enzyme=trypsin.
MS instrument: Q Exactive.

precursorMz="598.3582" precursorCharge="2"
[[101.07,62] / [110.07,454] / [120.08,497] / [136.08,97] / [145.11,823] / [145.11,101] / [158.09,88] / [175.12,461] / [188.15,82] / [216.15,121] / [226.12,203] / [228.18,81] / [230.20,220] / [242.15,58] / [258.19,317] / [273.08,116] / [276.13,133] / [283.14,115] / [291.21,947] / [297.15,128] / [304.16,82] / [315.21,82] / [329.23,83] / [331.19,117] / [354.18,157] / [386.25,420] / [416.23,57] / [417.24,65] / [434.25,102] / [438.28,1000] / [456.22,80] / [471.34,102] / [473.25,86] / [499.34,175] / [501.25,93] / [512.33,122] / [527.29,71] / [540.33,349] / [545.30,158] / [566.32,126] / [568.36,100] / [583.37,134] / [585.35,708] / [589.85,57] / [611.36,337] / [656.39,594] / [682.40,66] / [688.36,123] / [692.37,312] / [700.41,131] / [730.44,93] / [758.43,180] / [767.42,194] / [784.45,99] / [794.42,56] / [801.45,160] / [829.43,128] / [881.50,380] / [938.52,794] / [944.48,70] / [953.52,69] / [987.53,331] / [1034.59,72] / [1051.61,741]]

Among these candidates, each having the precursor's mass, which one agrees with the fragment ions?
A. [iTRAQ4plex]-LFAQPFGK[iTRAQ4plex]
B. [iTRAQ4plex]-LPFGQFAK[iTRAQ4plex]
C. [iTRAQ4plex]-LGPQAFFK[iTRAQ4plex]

The peptide is [iTRAQ4plex]-LGPQAFFK[iTRAQ4plex] (C). Number of matched b and y ions: 3 for A, 3 for B and 12 for C.

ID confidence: 99%
Marked peaks:
ion	m/z
y1	291.21
y2	438.28
y3	585.35
y4	656.39
y5	784.45
y6	881.50
y7	938.52
b1	258.19
b2	315.21
b4	540.33
b5	611.36
b6	758.43
y5-NH3	767.42
a1	230.20
a4	512.33
a5	583.37
a6	730.44
precursor-NH3^2+	589.85
internal PQ	226.12
internal GPQ	283.14
internal PQA	297.15
internal GPQA	354.18
immonium Q	101.07
immonium F	120.08
intact tag	145.11